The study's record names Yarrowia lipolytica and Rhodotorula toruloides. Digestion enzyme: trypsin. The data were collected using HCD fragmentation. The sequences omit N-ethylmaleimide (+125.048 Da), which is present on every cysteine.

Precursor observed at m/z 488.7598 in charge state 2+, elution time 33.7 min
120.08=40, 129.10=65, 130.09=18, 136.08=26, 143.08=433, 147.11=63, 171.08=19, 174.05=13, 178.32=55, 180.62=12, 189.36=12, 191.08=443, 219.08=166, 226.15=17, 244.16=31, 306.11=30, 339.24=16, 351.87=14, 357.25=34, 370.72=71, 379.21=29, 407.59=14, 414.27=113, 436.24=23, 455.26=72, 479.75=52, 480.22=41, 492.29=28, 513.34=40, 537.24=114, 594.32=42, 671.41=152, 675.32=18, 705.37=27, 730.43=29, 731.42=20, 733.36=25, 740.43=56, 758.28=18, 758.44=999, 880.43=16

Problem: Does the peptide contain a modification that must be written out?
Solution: No, none.

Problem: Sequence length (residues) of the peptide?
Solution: 10 amino acid residues.

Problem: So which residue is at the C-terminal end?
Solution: K, that is, lysine.

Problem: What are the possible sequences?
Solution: SMSGTVGPIK (prob. 0.98)

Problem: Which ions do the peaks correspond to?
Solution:
ion	m/z
y1-H2O	129.10
y1-NH3	130.09
y1	147.11
a2	191.08
b2	219.08
b3	306.11
y3	357.25
y8-H2O++	370.72
y4	414.27
y9-H2O++	436.24
precursor-H2O++	479.75
y5	513.34
y7	671.41
y8-H2O	740.43
y8	758.44

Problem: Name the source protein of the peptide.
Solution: 5-aminolevulinate synthase (FGENESH: predicted gene_1.272, A0A0K3CB84, Rhodotorula toruloides), residues 353 to 362; the same sequence is also encoded elsewhere (other genes: 2).

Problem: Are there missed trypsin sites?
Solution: None were missed.